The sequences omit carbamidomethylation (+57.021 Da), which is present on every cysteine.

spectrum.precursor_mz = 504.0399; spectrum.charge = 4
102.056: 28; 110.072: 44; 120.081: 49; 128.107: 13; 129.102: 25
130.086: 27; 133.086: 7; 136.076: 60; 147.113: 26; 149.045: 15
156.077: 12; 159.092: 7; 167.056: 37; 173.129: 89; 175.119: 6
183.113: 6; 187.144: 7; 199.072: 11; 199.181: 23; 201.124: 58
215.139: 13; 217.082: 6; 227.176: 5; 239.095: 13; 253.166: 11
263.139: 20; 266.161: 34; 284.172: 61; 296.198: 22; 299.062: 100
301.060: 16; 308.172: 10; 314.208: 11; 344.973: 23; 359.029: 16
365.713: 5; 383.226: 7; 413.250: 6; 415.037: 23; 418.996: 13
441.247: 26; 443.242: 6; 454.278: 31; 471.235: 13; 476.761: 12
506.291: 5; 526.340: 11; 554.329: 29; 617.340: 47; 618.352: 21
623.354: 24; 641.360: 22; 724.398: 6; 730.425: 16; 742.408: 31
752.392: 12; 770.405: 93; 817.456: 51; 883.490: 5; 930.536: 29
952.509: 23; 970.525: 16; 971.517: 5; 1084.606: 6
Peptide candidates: {"[Acetyl]-LRELSELSLLSLYGIHK": 0.99}
Mods: acetylation on the N-terminus
Chemical formula: C92H153N23O27
Calculated mass: 2012.1306 Da
Intensity explained: 70%
Order not shown by the fragments: L1-E3, G14-I15
Labelled peaks: immonium E 102.056, immonium H 110.072, a1 128.107, y1-H2O 129.102, y1-NH3 130.086, immonium Y 136.076, y1 147.113, int LS-CO 173.129, int LS-H2O 183.113, int SE-H2O 199.072, int LL-CO 199.181, int LS 201.124, int SE 217.082, int LL 227.176, y2-H2O 266.161, y2 284.172, int LSL-H2O 296.198, int GIH 308.172, int LSL 314.208, y6(2+) 365.713, a3 413.250, b3 441.247, y4 454.278, int YGIH 471.235, b8-H2O(2+) 476.761, b4 554.329, y5 617.340, b5-H2O 623.354, b5 641.360, y6 730.425, a6 742.408, b6-H2O 752.392, b6 770.405, y7 817.456, b7 883.490, y8 930.536, b8-H2O 952.509, b8 970.525

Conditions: The biological source of the sample is Homo sapiens. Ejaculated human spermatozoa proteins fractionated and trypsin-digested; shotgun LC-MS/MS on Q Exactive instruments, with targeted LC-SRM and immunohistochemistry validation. Conditions of this sample: material: ejaculated spermatozoa. Peptides were produced with trypsin as the protease. Acquired with HCD fragmentation.